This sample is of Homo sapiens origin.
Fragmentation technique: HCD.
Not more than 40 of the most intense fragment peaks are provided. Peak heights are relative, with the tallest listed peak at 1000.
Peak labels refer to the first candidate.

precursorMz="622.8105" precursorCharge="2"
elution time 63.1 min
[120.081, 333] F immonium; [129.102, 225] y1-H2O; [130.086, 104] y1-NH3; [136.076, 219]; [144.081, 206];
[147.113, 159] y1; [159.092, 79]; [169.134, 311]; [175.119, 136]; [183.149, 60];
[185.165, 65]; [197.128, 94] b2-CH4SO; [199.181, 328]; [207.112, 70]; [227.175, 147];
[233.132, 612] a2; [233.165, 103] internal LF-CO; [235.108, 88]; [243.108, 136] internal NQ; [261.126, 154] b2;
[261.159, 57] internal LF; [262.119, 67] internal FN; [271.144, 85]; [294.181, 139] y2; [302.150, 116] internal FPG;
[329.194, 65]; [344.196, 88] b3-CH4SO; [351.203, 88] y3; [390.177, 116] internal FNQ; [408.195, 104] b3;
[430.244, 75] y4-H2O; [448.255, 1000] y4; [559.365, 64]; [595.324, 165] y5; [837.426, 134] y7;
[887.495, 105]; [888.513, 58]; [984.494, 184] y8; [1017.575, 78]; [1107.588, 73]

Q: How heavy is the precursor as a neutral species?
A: 1243.606 Da, calculated as (m/z − 1.00728) × 2.

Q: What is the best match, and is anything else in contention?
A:
1) M[+15.9949]LFNQFPGFK 99%

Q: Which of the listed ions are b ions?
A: b2 and b3.